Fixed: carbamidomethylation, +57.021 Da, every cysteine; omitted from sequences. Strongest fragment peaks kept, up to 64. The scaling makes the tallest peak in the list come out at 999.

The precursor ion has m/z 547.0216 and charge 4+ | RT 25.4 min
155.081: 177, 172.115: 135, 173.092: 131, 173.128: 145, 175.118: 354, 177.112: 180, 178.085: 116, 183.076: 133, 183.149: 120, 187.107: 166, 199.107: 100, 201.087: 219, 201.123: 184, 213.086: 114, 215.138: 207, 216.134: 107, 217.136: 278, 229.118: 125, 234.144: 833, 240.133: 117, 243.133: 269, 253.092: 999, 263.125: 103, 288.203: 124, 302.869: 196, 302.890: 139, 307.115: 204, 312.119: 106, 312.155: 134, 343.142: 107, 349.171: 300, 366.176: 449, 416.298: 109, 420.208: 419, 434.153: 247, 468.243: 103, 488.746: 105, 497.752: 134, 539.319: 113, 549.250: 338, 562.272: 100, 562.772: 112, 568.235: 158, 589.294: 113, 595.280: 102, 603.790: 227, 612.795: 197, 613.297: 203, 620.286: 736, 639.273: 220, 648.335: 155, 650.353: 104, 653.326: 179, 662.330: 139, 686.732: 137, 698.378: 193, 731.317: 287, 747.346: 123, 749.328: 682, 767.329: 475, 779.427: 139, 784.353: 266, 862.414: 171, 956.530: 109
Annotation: internal-EA-CO 173.092 | internal-LS-CO 173.128 | internal-EA-H2O 183.076 | internal-EA 201.087 | internal-LS 201.123 | internal-IE-CO 215.138 | y2-H2O 216.134 | internal-VE 229.118 | y2 234.144 | internal-IE 243.133 | b2 253.092 | y3 349.171 | b3 366.176 | y4 420.208 | b9-H2O^2+ 488.746 | b9^2+ 497.752 | y5 549.250 | b10^2+ 562.272 | b10^2+ isotope 562.772 | b5 568.235 | b16^3+ 589.294 | b11-H2O^2+ 603.790 | b11^2+ 612.795 | b11^2+ isotope 613.297 | y6 620.286 | b6 639.273 | b12-H2O^2+ 653.326 | b12^2+ 662.330 | y7-H2O 731.317 | y7 749.328 | b7 767.329 | y8 862.414
Putative IDs:
  DHLSDAQKVETVIEAEADSK, 99%
Molecular formula: C91H149N25O37; Precursor error: +1.2 ppm; Share of listed intensity explained: 65%; Bonds covered: 15 of 19; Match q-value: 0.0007; Protein: Titin (Ttn, A2ASS6); Location: 4172-4191; Taxon: Mus musculus; Precursor neutral mass: 2184.057 Da

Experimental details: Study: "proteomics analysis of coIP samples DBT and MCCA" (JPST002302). Organism of origin: Mus musculus. Sample conditions: treatment: anti-MCCA antibody pull-down. Proteolytic enzyme: trypsin. Setup: Q Exactive, HCD.